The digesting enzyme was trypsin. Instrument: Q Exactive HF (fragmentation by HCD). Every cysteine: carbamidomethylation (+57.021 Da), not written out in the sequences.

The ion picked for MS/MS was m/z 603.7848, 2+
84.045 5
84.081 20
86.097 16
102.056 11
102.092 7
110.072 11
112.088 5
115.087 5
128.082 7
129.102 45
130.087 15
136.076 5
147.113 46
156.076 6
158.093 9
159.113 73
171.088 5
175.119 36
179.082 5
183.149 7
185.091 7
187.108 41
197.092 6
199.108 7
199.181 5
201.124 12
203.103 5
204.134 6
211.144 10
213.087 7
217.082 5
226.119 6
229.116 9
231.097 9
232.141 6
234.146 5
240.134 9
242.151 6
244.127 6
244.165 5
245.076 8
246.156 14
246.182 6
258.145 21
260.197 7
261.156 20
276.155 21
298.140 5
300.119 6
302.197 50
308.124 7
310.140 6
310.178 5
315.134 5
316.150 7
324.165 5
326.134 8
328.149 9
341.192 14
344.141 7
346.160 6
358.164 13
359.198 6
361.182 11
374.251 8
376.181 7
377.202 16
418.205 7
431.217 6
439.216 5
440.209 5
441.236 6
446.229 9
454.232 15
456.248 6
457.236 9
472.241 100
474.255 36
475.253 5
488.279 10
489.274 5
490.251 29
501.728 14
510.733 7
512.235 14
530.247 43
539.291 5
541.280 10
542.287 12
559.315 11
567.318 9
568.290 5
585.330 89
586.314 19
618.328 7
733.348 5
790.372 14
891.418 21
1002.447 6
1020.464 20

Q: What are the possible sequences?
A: SVETGDEDRAK 99%

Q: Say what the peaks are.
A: {"84.045": "imm E-18", "84.081": "imm K-17", "102.056": "imm E", "112.088": "imm R-17", "129.102": "y1-18", "130.087": "y1-17", "147.113": "y1", "159.113": "a2", "187.108": "b2", "201.124": "y2-17", "298.140": "b3-18", "316.150": "b3", "374.251": "y3", "489.274": "y4", "501.728": "y9-18^2", "510.733": "y9^2", "733.348": "y6", "790.372": "y7", "891.418": "y8", "1002.447": "y9-18", "1020.464": "y9"}

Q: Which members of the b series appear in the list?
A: b2 and b3.

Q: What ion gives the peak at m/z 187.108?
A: m/z 187.108 corresponds to b2, i.e. the first 2 residues (SV), charge 1+.

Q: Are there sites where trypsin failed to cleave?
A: It contains 1, located after R9.

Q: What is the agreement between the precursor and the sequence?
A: Calc. m/z 603.7835, error +2.2 ppm.